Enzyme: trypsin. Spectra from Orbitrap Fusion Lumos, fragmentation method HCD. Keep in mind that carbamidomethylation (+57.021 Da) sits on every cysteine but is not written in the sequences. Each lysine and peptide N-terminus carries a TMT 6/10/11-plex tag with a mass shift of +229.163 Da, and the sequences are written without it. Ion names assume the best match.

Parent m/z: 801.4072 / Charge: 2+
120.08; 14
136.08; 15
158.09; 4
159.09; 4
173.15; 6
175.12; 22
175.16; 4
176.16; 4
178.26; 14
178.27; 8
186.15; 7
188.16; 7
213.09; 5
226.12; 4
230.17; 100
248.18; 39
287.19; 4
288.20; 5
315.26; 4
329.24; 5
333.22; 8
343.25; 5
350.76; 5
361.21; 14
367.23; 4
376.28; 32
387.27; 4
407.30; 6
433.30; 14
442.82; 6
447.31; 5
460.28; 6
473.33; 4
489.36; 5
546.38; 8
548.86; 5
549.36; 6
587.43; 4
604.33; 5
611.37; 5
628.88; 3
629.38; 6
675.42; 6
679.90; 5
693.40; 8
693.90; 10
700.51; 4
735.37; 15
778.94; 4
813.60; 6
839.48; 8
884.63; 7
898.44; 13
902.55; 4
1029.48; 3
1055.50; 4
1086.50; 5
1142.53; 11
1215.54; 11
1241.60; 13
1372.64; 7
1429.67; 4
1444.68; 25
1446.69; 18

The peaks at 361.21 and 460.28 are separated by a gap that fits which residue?
The match is valine (V): gap 99.07, residue mass 99.07.

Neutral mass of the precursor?
1600.800 Da, i.e. (m/z − 1.00728) × 2.

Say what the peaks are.
- cleaved tag, 230.17
- y1, 175.12
- b5, 735.37
- imm(Y), 136.08
- b1, 361.21
- b6, 898.44
- y11, 1241.60
- b9, 1215.54
- y10, 1142.53
- a1, 333.22
- b2, 460.28
- b4, 604.33
- b8, 1086.50
- y3, 387.27
- y9, 1055.50
- y1-NH3, 158.09
- b7, 1029.48

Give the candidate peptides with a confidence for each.
MVSGMYMGELVR
Estimated confidence: 99%

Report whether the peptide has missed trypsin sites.
Count: 0.